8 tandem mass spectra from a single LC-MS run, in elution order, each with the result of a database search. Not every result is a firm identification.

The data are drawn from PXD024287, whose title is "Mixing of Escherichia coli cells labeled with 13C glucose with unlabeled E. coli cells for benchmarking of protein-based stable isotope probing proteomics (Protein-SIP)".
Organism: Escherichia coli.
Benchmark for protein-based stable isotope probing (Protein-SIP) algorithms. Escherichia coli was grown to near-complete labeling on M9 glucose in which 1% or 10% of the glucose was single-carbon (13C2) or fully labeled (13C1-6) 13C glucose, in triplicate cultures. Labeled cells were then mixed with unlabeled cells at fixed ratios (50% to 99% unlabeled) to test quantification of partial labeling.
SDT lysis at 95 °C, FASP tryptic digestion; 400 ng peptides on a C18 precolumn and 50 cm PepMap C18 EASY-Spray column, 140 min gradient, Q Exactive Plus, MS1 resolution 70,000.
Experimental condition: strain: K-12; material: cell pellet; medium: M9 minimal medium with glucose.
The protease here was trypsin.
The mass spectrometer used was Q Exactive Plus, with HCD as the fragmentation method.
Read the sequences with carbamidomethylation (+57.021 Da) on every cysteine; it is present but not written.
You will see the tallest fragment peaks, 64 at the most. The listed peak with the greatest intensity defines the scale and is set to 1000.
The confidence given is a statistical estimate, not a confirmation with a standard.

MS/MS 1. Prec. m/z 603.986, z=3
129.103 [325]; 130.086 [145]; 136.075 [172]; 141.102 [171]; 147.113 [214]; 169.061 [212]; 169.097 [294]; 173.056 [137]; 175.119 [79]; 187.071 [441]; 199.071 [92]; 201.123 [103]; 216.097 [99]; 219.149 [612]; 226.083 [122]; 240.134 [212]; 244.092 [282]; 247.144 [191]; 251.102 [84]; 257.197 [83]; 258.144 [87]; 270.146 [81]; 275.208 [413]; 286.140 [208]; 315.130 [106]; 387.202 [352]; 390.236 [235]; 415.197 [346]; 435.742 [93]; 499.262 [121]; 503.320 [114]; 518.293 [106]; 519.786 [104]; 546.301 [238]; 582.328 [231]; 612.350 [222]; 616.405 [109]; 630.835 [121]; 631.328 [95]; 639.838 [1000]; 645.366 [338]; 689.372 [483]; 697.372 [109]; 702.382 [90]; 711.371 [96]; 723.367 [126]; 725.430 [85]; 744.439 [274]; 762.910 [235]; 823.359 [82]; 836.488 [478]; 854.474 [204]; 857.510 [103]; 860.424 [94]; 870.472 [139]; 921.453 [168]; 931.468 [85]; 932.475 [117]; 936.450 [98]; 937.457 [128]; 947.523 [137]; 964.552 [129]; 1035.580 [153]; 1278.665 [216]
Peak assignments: 147.113: y1 | 275.208: y2 | 390.236: y3 | 503.320: y4 | 616.405: y5 | 836.488: y7 | 964.552: y8 | 1035.580: y9 | 518.293: y9^2 | 582.328: y11^2 | 1278.665: y12 | 639.838: y12^2 | 689.372: y13^2 | 762.910: y14^2 | 187.071: b2 | 286.140: b3 | 129.103: y1-18 | 130.086: y1-17 | 257.197: y2-18 | 947.523: y8-17 | 630.835: y12-18^2 | 631.328: y12-17^2 | 169.061: b2-18 | 415.197: b4-18 | 258.144: a3 | 173.056: int(N(+0.98)G) | 219.149: int(VF-28) | 244.092: int(N(+0.98)GA) | 247.144: int(VF) | 315.130: int(N(+0.98)GAA) | 136.075: immonium Y
Top candidate: EGVFVN(+0.98)GAAQGYLIDKK
Estimated probability: 99%

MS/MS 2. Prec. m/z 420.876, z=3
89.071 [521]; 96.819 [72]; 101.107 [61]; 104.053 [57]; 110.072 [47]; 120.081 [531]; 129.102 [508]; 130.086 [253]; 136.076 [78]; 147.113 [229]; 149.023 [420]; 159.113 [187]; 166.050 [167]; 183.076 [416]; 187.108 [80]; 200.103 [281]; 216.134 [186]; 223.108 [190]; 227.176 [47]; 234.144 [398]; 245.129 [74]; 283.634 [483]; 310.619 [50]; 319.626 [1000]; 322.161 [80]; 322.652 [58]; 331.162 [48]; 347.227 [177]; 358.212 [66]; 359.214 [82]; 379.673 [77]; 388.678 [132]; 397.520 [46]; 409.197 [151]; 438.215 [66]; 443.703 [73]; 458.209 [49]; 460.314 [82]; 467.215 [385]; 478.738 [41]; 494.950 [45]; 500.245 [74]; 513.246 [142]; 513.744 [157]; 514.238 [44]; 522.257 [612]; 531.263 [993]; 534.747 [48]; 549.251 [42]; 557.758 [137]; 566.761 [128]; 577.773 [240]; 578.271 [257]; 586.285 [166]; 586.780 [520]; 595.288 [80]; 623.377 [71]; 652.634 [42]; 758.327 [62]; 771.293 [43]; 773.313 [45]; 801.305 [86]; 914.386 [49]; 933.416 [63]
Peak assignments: 147.113: y1 | 234.144: y2 | 347.227: y3 | 460.314: y4 | 623.377: y5 | 388.678: y6^2 | 438.215: y7^2 | 531.263: y9^2 | 595.288: y10^2 | 200.103: b2 | 801.305: b7 | 914.386: b8 | 129.102: y1-18 | 130.086: y1-17 | 216.134: y2-18 | 758.327: y6-18 | 379.673: y6-18^2 | 478.738: y8-18^2 | 522.257: y9-18^2 | 586.285: y10-18^2 | 586.780: y10-17^2 | 183.076: b2-17 | 773.313: a7 | 159.113: int(SV-28) | 187.108: int(SV) | 227.176: int(LI) | 101.107: immonium K | 136.076: immonium Y
Top candidate: AQSVVDYLISK with a calcium ion in place of two protons (+37.947 Da); the site is not settled
Estimated probability: 90%

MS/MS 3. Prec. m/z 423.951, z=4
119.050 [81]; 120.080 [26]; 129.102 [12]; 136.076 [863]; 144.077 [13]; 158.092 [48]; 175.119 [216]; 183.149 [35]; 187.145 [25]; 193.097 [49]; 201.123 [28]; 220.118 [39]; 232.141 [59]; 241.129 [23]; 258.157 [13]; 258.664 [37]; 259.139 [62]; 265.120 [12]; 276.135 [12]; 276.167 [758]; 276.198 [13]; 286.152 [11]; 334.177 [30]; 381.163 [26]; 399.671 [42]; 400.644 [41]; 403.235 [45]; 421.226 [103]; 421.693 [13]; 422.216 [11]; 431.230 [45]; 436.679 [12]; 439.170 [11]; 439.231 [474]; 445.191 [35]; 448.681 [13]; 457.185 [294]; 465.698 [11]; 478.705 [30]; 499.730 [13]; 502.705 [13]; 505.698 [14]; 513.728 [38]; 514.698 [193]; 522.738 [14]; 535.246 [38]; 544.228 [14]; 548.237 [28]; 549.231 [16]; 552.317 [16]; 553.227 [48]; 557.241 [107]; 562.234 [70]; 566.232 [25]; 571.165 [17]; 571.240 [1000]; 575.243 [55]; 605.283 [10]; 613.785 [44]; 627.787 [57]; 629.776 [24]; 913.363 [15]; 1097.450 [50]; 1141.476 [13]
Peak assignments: 175.119: y1 | 276.167: y2 | 439.231: y3 | 220.118: y3^2 | 552.317: y4 | 575.243: y9^2 | 334.177: b3 | 431.230: b4 | 913.363: b8 | 1141.476: b10 | 158.092: y1-17 | 258.157: y2-18 | 259.139: y2-17 | 566.232: y9-18^2 | 403.235: a4 | 265.120: int(YT) | 136.076: immonium Y
Top candidate: LGYPITDDLDIYTR and a calcium ion in place of two protons (+37.947 Da), position not fixed by the fragments
Estimated probability: 90%

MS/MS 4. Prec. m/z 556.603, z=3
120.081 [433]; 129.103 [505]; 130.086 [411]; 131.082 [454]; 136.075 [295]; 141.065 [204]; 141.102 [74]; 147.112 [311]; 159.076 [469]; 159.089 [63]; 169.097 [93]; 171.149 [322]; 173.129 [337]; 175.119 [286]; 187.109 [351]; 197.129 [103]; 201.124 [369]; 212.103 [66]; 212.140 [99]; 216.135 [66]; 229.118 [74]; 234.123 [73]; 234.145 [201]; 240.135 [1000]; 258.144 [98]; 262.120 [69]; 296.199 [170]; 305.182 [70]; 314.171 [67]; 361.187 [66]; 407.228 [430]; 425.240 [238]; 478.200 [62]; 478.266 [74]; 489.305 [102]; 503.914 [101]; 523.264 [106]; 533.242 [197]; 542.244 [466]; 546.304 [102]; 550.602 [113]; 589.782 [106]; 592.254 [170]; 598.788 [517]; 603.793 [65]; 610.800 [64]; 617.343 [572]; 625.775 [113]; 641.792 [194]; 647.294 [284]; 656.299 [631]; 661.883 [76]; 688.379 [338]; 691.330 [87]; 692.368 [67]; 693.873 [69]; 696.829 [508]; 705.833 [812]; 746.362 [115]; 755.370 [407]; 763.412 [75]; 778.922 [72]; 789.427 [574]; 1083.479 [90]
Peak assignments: 147.112: y1 | 234.145: y2 | 305.182: y3 | 489.305: y5 | 1083.479: y10 | 542.244: y10^2 | 598.788: y11^2 | 656.299: y12^2 | 705.833: y13^2 | 755.370: y14^2 | 503.914: y14^3 | 159.076: b2 | 258.144: b3 | 129.103: y1-18 | 130.086: y1-17 | 216.135: y2-18 | 201.124: y4-17^2 | 533.242: y10-18^2 | 589.782: y11-18^2 | 647.294: y12-18^2 | 696.829: y13-18^2 | 746.362: y14-18^2 | 141.065: b2-18 | 240.135: b3-18 | 131.082: a2 | 550.602: parent-18^3 | 141.102: int(PA-28) | 169.097: int(PA) | 229.118: int(DI) | 314.171: int(VVD) | 425.240: int(VDIP)
Top candidate: GTVVDIPALCDALASK with a calcium ion in place of two protons (+37.947 Da); the site is not settled
Estimated probability: 90%

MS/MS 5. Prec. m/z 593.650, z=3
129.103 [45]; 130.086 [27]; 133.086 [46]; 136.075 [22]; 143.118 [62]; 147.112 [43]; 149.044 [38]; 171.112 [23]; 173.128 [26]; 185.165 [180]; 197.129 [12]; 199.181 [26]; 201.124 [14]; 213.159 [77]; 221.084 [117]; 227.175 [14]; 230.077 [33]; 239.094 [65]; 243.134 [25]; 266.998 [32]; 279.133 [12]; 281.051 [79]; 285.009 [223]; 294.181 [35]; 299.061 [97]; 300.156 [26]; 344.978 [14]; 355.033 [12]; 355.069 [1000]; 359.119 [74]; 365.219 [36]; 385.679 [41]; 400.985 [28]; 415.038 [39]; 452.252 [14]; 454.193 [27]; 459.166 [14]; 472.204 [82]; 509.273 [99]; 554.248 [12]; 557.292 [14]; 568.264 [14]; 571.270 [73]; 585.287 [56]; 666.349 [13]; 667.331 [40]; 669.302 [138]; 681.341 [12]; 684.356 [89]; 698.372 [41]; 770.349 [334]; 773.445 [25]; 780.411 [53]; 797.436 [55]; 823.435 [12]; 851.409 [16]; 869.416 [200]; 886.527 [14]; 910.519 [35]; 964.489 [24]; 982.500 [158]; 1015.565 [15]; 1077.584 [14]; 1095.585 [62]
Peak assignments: 147.112: y1 | 294.181: y2 | 365.219: y3 | 452.252: y4 | 509.273: y5 | 669.302: y6 | 770.349: y7 | 385.679: y7^2 | 869.416: y8 | 982.500: y9 | 1095.585: y10 | 213.159: b2 | 571.270: b5 | 684.356: b6 | 797.436: b7 | 910.519: b8 | 129.103: y1-18 | 130.086: y1-17 | 851.409: y8-18 | 964.489: y9-18 | 1077.584: y10-18 | 554.248: b5-17 | 666.349: b6-18 | 667.331: b6-17 | 780.411: b7-17 | 185.165: a2 | 173.128: int(VT-28) | 199.181: int(II-28) | 201.124: int(VT) | 227.175: int(II) | 230.077: int(N(+0.98)N) | 243.134: int(EI) | 359.119: int(N(+0.98)NE) | 472.204: int(LN(+0.98)NE)
Top candidate: VLN(+0.98)NEIILVTCGSAFK
Estimated probability: 65%
Other contenders: VLNN(+0.98)EIILVTCGSAFK [35%]

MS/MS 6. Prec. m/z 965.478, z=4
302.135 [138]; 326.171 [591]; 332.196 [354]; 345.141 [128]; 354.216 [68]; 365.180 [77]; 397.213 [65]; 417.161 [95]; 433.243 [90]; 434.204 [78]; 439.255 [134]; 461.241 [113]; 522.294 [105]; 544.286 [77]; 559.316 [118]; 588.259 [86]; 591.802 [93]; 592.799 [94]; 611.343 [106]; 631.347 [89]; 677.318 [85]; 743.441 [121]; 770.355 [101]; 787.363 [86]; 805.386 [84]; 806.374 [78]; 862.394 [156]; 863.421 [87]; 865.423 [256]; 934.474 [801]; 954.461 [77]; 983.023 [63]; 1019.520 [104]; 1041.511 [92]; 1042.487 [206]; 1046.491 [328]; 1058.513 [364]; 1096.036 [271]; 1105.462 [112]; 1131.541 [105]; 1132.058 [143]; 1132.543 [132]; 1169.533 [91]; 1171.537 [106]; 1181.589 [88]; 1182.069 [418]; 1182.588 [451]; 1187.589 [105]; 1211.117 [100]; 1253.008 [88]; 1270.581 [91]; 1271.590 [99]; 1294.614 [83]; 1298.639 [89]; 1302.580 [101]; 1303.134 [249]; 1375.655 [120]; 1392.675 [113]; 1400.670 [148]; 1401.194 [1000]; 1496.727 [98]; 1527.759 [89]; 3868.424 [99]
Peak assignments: none made
Top candidate: no peptide assigned

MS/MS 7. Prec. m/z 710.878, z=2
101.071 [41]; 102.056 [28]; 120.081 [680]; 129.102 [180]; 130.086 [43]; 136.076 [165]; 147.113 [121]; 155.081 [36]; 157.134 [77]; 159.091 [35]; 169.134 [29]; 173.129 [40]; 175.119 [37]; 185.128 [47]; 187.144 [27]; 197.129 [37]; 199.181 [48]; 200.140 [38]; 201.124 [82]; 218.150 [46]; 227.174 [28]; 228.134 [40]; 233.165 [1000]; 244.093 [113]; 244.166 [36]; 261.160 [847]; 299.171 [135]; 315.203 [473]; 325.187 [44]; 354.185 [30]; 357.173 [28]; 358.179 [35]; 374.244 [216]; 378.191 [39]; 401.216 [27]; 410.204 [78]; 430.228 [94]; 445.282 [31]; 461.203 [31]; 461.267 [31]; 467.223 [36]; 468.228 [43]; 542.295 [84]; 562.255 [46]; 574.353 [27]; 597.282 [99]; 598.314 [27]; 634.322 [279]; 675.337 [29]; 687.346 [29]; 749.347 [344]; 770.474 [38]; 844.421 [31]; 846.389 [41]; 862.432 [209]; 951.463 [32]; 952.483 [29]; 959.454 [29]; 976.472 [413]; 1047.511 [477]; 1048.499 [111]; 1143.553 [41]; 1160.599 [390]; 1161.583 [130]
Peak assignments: 147.113: y1 | 218.150: y2 | 315.203: y3 | 430.228: y4 | 634.322: y6 | 749.347: y7 | 862.432: y8 | 976.472: y9 | 1047.511: y10 | 1160.599: y11 | 261.160: b2 | 374.244: b3 | 445.282: b4 | 129.102: y1-18 | 130.086: y1-17 | 200.140: y2-18 | 201.124: y2-17 | 844.421: y8-18 | 959.454: y9-17 | 542.295: b5-17 | 233.165: a2 | 157.134: int(LA-28) | 185.128: int(LA) | 199.181: int(LL-28) | 227.174: int(LL) | 228.134: int(NL) | 299.171: int(LAN) | 120.081: immonium F
Top candidate: FLLANLN(+0.98)GFDPAK
Estimated probability: 99%

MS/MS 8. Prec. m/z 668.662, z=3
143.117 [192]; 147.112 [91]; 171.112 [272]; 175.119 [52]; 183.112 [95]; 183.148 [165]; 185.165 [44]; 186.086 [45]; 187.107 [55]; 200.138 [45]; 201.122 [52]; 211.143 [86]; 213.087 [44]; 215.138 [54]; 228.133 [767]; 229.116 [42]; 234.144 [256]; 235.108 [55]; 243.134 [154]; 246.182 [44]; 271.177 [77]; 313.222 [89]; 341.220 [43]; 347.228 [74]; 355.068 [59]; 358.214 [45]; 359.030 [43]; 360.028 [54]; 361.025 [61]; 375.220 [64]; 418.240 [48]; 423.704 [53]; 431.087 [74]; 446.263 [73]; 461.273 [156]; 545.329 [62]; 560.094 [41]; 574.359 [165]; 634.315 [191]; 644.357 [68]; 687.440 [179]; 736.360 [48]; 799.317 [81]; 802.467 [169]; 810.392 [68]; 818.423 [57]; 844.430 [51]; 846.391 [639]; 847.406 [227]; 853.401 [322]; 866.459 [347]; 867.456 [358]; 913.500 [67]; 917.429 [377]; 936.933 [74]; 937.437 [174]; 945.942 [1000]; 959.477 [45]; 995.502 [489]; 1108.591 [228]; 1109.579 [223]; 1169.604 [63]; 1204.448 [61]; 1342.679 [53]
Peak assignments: 147.112: y1 | 234.144: y2 | 347.228: y3 | 461.273: y4 | 574.359: y5 | 687.440: y6 | 802.467: y7 | 1342.679: y11 | 736.360: y12^2 | 853.401: y14^2 | 917.429: y16^2 | 945.942: y17^2 | 171.112: b2 | 228.133: b3 | 799.317: b8 | 913.500: y8-17 | 936.933: y17-18^2 | 937.437: y17-17^2 | 143.117: a2 | 200.138: a3 | 183.112: int(LS-18) | 186.086: int(GGA) | 201.122: int(LS) | 229.116: int(DL) | 235.108: int(SF) | 341.220: int(LLN)
Top candidate: IGGASFEDFQQDLLNLSK with a sodium ion in place of a proton (+21.982 Da) (unlocalised)
Estimated probability: 90%